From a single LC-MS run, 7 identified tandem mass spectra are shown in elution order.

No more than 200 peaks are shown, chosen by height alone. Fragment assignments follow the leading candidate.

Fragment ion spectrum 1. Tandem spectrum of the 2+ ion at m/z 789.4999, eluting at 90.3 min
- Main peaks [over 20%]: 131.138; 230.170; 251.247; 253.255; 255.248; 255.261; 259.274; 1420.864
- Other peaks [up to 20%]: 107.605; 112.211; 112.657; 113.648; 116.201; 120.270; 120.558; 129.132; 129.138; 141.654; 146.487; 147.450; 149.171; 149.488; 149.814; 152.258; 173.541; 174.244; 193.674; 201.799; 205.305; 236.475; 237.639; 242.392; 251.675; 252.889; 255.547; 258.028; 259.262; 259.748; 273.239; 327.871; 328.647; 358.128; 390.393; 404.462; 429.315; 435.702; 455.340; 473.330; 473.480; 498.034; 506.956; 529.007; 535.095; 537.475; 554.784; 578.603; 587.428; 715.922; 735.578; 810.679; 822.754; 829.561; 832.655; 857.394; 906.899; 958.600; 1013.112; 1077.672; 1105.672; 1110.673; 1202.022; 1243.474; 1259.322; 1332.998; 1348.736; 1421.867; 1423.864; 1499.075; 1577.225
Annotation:
* 129.132 = tag reporter
* 129.138 = tag reporter
* 131.138 = tag reporter
* 230.170 = cleaved tag
* 473.330 = y2
* 587.428 = b1
* 829.561 = b3
* 958.600 = b4
* 1077.672 = a5
* 1105.672 = b5
Best hit: [TMT6plex]-K[TMT6plex]LEEFPK[TMT6plex]
How sure: probable
Lower-ranked matches: none
Cleavages seen: 4 of 6; Measured neutral mass: 1576.985 Da

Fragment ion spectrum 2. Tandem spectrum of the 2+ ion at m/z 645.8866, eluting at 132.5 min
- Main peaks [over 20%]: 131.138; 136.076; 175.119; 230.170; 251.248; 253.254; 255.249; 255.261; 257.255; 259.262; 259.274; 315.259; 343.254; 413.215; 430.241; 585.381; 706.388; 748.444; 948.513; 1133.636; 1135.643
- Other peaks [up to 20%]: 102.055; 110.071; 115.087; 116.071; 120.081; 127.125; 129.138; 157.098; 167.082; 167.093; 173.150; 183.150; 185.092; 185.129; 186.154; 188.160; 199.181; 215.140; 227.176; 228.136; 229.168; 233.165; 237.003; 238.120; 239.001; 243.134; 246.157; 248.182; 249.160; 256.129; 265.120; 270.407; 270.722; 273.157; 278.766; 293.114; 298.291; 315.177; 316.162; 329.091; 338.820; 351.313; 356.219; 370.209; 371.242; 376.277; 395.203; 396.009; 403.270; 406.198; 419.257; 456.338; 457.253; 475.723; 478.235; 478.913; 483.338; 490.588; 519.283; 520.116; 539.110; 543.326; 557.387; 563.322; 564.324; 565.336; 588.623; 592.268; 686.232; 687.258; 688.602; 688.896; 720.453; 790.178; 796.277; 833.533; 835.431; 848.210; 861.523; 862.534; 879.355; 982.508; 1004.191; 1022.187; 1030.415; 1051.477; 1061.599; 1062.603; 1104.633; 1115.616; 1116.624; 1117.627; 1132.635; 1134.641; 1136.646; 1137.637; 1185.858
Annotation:
* 102.055 = imm E
* 127.125 = tag reporter
* 129.138 = tag reporter
* 131.138 = tag reporter
* 136.076 = imm Y
* 175.119 = y1
* 230.170 = cleaved tag
* 238.120 = internal PSA-H2O
* 246.157 = y2
* 256.129 = internal PSA
* 315.177 = y3-H2O
* 315.259 = a1
* 316.162 = y3-NH3
* 343.254 = b1
* 406.198 = internal LEY
* 413.215 = y4-NH3
* 430.241 = y4
* 456.338 = b2
* 519.283 = internal LEYI
* 543.326 = y5
* 557.387 = a3
* 585.381 = b3
* 706.388 = y6
* 720.453 = a4
* 748.444 = b4
* 833.533 = a5
* 835.431 = y7
* 861.523 = b5
* 948.513 = y8
Best hit: [TMT6plex]-LLEYIPSAR
How sure: secure
Lower-ranked matches: none
Cleavages seen: 7 of 8; Measured neutral mass: 1289.759 Da

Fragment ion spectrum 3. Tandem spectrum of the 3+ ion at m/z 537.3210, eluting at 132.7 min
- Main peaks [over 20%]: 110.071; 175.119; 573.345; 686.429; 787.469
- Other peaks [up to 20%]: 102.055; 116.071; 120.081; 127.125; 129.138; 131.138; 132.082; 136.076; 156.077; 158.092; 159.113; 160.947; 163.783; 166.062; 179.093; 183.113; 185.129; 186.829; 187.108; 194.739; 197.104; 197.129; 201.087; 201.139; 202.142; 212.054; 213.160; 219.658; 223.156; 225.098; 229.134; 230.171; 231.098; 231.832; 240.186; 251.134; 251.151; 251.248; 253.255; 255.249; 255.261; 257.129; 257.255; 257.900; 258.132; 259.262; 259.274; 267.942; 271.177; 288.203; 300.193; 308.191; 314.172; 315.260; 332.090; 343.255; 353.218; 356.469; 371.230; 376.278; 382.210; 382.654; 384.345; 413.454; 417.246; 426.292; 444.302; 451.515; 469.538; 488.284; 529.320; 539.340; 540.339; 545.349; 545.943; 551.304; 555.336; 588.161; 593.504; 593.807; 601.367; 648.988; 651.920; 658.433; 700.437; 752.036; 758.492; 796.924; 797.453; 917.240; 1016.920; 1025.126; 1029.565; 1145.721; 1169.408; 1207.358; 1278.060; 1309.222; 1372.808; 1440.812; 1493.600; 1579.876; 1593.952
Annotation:
* 102.055 = imm E
* 110.071 = imm H
* 127.125 = tag reporter
* 129.138 = tag reporter
* 131.138 = tag reporter
* 158.092 = y1-NH3
* 159.113 = internal SV-CO
* 175.119 = y1
* 185.129 = internal IA
* 187.108 = internal SV
* 197.104 = internal HS-CO
* 201.087 = internal AE
* 213.160 = internal VI
* 223.156 = internal LH-CO
* 225.098 = internal HS
* 230.171 = cleaved tag
* 231.098 = internal TE
* 251.151 = internal LH
* 271.177 = y2-NH3
* 288.203 = y2
* 300.193 = internal SVI
* 314.172 = internal IAE
* 315.260 = a1
* 343.255 = b1
* 371.230 = internal SVIA
* 417.246 = y3
* 426.292 = b2-H2O
* 444.302 = b2
* 488.284 = y4
* 545.349 = a3
* 555.336 = b3-H2O
* 573.345 = b3
* 601.367 = y5
* 658.433 = a4
* 686.429 = b4
* 700.437 = y6
* 787.469 = y7
Best hit: [TMT6plex]-ITELHSVIAELR
How sure: secure
Lower-ranked matches: none
Cleavages seen: 11 of 11; Measured neutral mass: 1608.941 Da

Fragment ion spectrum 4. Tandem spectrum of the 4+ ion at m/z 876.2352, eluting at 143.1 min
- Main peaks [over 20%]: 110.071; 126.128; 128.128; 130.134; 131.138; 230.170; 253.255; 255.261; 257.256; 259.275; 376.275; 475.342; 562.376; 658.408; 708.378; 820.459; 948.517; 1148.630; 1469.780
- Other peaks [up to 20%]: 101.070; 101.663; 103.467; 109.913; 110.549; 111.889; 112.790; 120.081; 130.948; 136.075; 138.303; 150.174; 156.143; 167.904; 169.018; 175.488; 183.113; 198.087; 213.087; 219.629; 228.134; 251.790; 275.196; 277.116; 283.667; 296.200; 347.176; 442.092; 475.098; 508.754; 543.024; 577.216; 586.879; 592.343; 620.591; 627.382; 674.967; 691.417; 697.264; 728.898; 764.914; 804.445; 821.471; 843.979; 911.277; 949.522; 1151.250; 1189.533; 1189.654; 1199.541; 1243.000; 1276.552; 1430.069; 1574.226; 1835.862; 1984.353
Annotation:
* 101.070 = imm Q
* 110.071 = imm H
* 120.081 = imm F
* 126.128 = tag reporter
* 128.128 = tag reporter
* 130.134 = tag reporter
* 131.138 = tag reporter
* 230.170 = cleaved tag
* 376.275 = y1
* 475.342 = y2
* 562.376 = y3
* 691.417 = y4
* 820.459 = y5
* 948.517 = y6
* 949.522 = y6 isotope
* 1148.630 = y8
Best hit: [TMT6plex]-K[TMT6plex]HANFENDLVTLGTQVQSIQEESVK[TMT6plex]
How sure: probable
Lower-ranked matches: none
Cleavages seen: 7 of 24; Measured neutral mass: 3500.912 Da

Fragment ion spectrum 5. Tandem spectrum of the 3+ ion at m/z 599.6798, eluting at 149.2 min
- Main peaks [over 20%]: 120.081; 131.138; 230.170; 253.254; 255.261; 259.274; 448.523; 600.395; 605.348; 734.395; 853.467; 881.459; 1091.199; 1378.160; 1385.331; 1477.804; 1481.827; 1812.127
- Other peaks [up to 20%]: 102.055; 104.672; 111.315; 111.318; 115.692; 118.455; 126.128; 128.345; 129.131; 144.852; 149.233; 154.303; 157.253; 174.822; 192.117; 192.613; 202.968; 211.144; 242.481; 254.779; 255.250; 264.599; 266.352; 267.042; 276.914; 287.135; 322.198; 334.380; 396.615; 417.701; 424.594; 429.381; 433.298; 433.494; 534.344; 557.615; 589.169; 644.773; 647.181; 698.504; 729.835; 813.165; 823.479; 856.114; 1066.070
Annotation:
* 102.055 = imm E
* 120.081 = imm F
* 126.128 = tag reporter
* 129.131 = tag reporter
* 131.138 = tag reporter
* 230.170 = cleaved tag
* 433.298 = y2
* 534.344 = y3
* 605.348 = b3
* 734.395 = b4
* 853.467 = a5
* 881.459 = b5
Best hit: [TMT6plex]-FVEEFPLTATGK[TMT6plex]
How sure: probable
Lower-ranked matches: none
Cleavages seen: 5 of 11; Measured neutral mass: 1796.018 Da

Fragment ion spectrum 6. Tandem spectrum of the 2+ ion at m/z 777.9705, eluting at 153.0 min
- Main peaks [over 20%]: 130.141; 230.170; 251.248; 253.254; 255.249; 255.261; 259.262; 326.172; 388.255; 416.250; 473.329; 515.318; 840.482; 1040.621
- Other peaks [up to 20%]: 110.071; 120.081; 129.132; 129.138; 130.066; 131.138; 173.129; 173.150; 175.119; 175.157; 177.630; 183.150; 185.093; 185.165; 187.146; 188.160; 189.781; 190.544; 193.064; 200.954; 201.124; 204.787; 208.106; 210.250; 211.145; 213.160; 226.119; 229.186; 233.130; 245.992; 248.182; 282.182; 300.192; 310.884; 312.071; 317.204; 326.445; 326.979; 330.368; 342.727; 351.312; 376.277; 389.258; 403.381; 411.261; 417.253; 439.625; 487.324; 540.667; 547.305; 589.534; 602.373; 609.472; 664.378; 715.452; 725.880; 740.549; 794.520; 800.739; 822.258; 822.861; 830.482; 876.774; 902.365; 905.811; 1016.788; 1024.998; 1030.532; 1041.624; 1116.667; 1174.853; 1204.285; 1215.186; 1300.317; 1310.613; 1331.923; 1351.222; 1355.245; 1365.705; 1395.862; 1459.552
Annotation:
* 129.132 = tag reporter
* 129.138 = tag reporter
* 130.141 = tag reporter
* 131.138 = tag reporter
* 230.170 = cleaved tag
* 326.172 = internal PLD
* 376.277 = y1
* 388.255 = a1
* 389.258 = a1 isotope
* 416.250 = b1
* 417.253 = b1 isotope
* 473.329 = y2
* 487.324 = a2
* 515.318 = b2
* 602.373 = y3
* 715.452 = y4
* 830.482 = y5
* 840.482 = b5
* 1040.621 = y7
* 1041.624 = y7 isotope
Best hit: [TMT6plex]-WVPLDIEPK[TMT6plex]
How sure: secure
Lower-ranked matches: none
Cleavages seen: 7 of 8; Measured neutral mass: 1553.926 Da

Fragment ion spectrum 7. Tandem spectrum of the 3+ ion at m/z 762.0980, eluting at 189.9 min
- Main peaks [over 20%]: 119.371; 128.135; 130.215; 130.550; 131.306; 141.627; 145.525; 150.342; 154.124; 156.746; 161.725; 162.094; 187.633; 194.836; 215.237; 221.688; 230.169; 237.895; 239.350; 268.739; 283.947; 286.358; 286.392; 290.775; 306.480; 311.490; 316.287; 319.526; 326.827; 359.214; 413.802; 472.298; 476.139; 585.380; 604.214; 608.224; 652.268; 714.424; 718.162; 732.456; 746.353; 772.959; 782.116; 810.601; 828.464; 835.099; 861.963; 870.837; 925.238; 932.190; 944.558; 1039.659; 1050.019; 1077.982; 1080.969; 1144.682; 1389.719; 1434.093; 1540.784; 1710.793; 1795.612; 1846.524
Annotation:
* 128.135 = tag reporter
* 230.169 = cleaved tag
* 359.214 = b1
* 472.298 = b2
* 585.380 = b3
* 714.424 = b4
* 828.464 = b5
* 944.558 = y8
* 1144.682 = y10
Best hit: [TMT6plex]-EILENPNTTVPEIFAVLR
How sure: probable
Lower-ranked matches: none
Cleavages seen: 7 of 17; Measured neutral mass: 2283.272 Da

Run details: Sample species: Mytilus galloprovincialis. Hemolymph pools centrifuged into hemocytes and serum; urea/thiourea/CHAPS lysis, acetone precipitation, TCEP/IAA, trypsin digestion; TMT-10plex labelling (5 control, 5 infected), high-pH reversed-phase fractionation into 8 fractions; nanoLC-MS/MS on LTQ-Orbitrap Elite. Conditions of this sample: run type: fraction series; material: hemocytes; tmt mix: 5 control and 5 Vibrio splendidus infected pools; fraction: high pH fraction 6. The proteins were cleaved with trypsin. Data acquired on LTQ Orbitrap Elite.